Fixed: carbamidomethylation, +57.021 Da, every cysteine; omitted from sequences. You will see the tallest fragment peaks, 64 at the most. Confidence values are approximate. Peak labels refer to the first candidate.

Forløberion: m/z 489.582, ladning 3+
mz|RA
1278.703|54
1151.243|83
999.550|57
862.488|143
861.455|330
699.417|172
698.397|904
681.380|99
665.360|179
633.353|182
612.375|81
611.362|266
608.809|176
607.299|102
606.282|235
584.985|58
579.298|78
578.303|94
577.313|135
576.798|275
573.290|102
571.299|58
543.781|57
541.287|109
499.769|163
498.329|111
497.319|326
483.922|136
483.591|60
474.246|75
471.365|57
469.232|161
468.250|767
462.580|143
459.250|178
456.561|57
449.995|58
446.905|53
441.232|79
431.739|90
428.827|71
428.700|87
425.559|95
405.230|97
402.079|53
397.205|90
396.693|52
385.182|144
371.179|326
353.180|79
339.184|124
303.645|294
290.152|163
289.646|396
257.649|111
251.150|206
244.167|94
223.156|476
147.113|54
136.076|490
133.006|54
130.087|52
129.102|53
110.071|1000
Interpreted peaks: 147.113 -> y1, 244.167 -> y2, 497.319 -> y4, 611.362 -> y5, 698.397 -> y6, 861.455 -> y7, 499.769 -> y8++, 573.290 -> y9++, 608.809 -> y10++, 251.150 -> b2, 469.232 -> b4, 606.282 -> b5, 303.645 -> b5++, 385.182 -> b6++, 428.700 -> b7++, 129.102 -> y1-H2O, 130.087 -> y1-NH3, 681.380 -> y6-NH3, 576.798 -> y10-CH4SO++, 223.156 -> a2, 441.232 -> a4, 468.250 -> parent-CH4SO+++, 110.071 -> immonium H, 136.076 -> immonium Y
Best match: HIAM[Oxidation]HYSNPRPK, 99%
Modified residues: oxidation on M4 | Theoretical neutral mass: 1465.7249 Da | Matched intensity: 61% | Cleavages seen: 9 of 11 | Protein: RNA-binding protein 5 (RBM5, P52756) | Residues: 170-181 | Species: Homo sapiens | Neutral mass: 1465.724 Da | Stretches of unproven order: H1-I2, P9-R10

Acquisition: Sample organism: Homo sapiens. The proteins underwent trypsin digestion. MS/MS fragmentation: HCD.